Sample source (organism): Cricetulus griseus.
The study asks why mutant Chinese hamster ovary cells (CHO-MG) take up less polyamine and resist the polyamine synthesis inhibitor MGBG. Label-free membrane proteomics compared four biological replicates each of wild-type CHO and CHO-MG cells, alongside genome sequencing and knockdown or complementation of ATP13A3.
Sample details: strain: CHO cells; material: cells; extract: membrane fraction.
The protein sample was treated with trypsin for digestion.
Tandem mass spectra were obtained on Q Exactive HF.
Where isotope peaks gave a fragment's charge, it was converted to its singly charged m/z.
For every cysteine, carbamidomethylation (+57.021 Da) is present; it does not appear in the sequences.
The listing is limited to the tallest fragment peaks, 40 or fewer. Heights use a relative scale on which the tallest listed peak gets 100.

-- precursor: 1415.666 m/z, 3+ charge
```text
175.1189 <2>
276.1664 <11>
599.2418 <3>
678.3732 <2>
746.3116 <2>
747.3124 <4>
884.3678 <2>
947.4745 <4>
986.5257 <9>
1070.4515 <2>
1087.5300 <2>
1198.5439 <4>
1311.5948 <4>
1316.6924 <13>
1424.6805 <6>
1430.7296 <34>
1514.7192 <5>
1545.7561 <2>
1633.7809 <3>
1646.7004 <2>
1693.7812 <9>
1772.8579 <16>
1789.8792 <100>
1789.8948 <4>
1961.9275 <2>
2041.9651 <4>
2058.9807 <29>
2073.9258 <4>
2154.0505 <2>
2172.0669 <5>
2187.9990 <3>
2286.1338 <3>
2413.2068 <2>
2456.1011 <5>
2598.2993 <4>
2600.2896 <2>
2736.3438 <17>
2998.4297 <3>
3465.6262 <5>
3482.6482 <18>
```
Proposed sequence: SNTGGQAFPQCVFDHWQILPGDPFDNSSRPSQVVAETR
Confidence: fairly confident
Close rivals: none
Mods: only the fixed ones
Monoisotopic mass: 4243.9770 Da
Ion assignments:
175.1189 → y1+
276.1664 → y2+
599.2418 → b7-NH3+
746.3116 → b8-NH3+
747.3124 → internal-PQCVFD
986.5257 → y9+
1316.6924 → y12+
1430.7296 → y13+
1545.7561 → y14+
1646.7004 → b15+
1772.8579 → y16-NH3+
1789.8792 → y16+
1961.9275 → y18+
2041.9651 → y19-NH3+
2058.9807 → y19+
2073.9258 → b18+
2154.0505 → y20-H2O+
2172.0669 → y20+
2413.2068 → y22+
2456.1011 → b22+
2736.3438 → y24+
2998.4297 → y26+
3465.6262 → y30-NH3+
3482.6482 → y30+